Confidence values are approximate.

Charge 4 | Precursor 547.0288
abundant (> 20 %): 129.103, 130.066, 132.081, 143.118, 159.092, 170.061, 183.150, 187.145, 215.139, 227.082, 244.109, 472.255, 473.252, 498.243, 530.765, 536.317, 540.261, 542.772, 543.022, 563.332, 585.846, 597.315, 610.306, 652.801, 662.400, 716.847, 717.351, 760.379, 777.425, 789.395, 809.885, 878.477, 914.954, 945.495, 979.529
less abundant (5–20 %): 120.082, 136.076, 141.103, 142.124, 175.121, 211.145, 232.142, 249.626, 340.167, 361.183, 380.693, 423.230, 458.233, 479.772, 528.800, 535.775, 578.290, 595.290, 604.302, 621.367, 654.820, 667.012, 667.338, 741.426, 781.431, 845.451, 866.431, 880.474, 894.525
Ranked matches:
#1 WGLPIWKDEN(deam)GKYVHEGR | secure
Modified residues: deamidation on N10; Monoisotopic mass: 2184.0752 Da; Explained intensity: 53%; Measured neutral mass: 2184.086 Da
Peaks accounted for: Y immonium at 136.076 | W immonium at 159.092 | y1 at 175.121 | LP-CO internal at 183.150 | LP internal at 211.145 | y2 at 232.142 | b2 at 244.109 | y4²⁺ at 249.626 | y3 at 361.183 | y6²⁺ at 380.693 | y8²⁺ at 473.252 | y4 at 498.243 | y9²⁺ at 530.765 | y13³⁺ at 540.261 | p-NH3⁴⁺ at 542.772 | p-NH3⁴⁺ iso1 at 543.022 | y10²⁺ at 595.290 | y5 at 597.315 | y15³⁺ at 610.306 | y11²⁺ at 652.801 | y17³⁺ at 667.012 | y12²⁺ at 716.847 | y12²⁺ iso1 at 717.351 | y6 at 760.379 | y13²⁺ at 809.885 | y14²⁺ at 866.431 | y15²⁺ at 914.954 | y8 at 945.495

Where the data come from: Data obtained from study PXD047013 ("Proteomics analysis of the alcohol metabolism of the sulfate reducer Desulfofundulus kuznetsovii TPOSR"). Organism: Desulfofundulus sp. TPOSR. Sample details: strain: TPOSR (DSM 110707); genome: GCF_011393055.1; material: cells; treatment: lactate (20 mM) as electron donor; time: mid-exponential phase. Peptides were produced with trypsin as the protease. Fragment spectra were generated by HCD and measured on Orbitrap Exploris 480.